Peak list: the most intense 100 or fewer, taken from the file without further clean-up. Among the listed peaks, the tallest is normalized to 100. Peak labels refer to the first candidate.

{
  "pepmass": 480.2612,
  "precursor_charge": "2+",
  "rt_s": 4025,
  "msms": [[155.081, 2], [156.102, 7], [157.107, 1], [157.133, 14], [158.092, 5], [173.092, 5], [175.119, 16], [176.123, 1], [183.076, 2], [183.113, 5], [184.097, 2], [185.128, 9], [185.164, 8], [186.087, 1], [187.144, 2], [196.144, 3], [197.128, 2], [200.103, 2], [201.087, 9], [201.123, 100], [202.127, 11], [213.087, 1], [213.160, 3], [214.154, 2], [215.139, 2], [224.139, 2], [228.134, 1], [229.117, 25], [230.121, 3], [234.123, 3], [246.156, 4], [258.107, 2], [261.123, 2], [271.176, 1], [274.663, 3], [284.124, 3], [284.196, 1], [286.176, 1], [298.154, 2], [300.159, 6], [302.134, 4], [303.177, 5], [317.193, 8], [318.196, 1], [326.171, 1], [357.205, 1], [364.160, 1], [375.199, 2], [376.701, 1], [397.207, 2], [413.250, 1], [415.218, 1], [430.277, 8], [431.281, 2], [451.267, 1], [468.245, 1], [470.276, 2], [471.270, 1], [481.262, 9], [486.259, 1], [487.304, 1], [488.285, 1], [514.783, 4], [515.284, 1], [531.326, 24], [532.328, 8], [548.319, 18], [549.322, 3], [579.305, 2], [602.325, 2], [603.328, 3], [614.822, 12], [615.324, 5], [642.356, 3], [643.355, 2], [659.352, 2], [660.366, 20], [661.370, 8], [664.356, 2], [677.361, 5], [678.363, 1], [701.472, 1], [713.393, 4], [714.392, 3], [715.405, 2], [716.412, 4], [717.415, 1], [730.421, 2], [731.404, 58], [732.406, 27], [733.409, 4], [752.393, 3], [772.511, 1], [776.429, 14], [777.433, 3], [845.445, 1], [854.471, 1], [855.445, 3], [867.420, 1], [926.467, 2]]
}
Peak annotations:
mz,ion
175.119,y1 +R
246.156,y2 +A
317.193,y3 +A
430.277,y4 +L
531.326,y5 +T
660.366,y6 +E
731.404,y7 +A
229.117,b2 +DI
157.107,y1-H2O
158.092,y1-NH3
413.250,y4-NH3
642.356,y6-H2O
713.393,y7-H2O
201.123,a2
173.092,int. AE-CO
183.076,int. AE-H2O
187.144,int. TL-CO
197.128,int. TL-H2O
201.087,int. AE
215.139,int. TL
284.124,int. AET-H2O
286.176,int. TLA
302.134,int. AET
415.218,int. IAET
176.123,y1 isotope
202.127,a2 isotope
230.121,b2 isotope
318.196,y3 isotope
431.281,y4 isotope
532.328,y5 isotope
643.355,y6-H2O isotope
661.370,y6 isotope
714.392,y7-H2O isotope
732.406,y7 isotope
733.409,y7 2nd isotope
Candidates: {"DIAETLAAR": 0.99}
Precursor error: -0.5 ppm
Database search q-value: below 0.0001
Organism: Ruegeria pomeroyi
Residues whose order the peaks leave open: D1-I2
Probable second peptide in the scan: AIVEPYIR (2+, m/z 480.78): b2 185.128, b3 284.196, y3 451.267, y4 548.319, y5 677.361, y6 776.429

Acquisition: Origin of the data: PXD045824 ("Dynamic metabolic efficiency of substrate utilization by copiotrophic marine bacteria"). Species in the dataset: Alteromonas macleodii and Ruegeria pomeroyi DSS-3. Sample details: strain: DSS-3; material: cells; medium: glucose + acetate. The peptides come from proteins digested with trypsin. Spectrometer: Orbitrap Fusion.